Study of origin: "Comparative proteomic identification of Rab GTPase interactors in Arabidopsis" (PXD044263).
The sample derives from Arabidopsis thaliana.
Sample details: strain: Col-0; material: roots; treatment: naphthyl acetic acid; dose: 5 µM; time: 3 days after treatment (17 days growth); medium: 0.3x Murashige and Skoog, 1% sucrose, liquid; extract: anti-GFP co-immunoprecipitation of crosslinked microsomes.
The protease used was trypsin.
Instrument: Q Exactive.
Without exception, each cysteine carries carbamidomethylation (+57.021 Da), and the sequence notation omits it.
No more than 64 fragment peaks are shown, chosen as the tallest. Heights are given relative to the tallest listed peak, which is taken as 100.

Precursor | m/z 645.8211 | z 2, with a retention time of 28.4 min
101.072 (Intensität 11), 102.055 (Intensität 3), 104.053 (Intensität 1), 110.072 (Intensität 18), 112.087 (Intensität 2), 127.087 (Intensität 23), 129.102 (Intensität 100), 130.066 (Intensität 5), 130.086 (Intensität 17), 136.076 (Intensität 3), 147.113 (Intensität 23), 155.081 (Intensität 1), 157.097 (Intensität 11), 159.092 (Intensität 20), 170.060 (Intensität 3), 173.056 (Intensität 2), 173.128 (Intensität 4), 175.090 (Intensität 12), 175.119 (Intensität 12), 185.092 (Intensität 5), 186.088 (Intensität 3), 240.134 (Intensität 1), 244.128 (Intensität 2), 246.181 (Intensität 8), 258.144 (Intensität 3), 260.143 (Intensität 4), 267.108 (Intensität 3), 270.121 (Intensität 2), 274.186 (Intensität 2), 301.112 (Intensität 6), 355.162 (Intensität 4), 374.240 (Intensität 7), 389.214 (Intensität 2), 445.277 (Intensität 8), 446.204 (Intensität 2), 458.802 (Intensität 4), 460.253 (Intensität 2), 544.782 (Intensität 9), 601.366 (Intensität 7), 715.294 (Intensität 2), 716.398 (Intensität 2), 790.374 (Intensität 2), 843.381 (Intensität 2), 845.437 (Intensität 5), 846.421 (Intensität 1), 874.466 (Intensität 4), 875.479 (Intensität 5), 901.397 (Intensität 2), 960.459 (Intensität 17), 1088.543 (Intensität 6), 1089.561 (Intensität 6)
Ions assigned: 147.113 y(1) +K; 246.181 y(2) +V; 374.240 y(4) +GA; 445.277 y(5) +A; 601.366 y(7) +GV; 716.398 y(8) +D; 845.437 y(9) +E; 960.459 y(10) +D; 1088.543 y(11) +K; 544.782 y(11) 2+; 446.204 b(4); 129.102 y(1)-H2O; 130.086 y(1)-NH3; 175.090 a(2); 102.055 immonium E; 104.053 immonium M
Putative IDs:
1. AMKDEDGVAGAVK (confident, 99%)
Mods: none | Calculated mass: 1289.6286 Da | Error: -0.7 ppm | Cleavages seen: 9 of 12 | Neutral mass: 1289.628 Da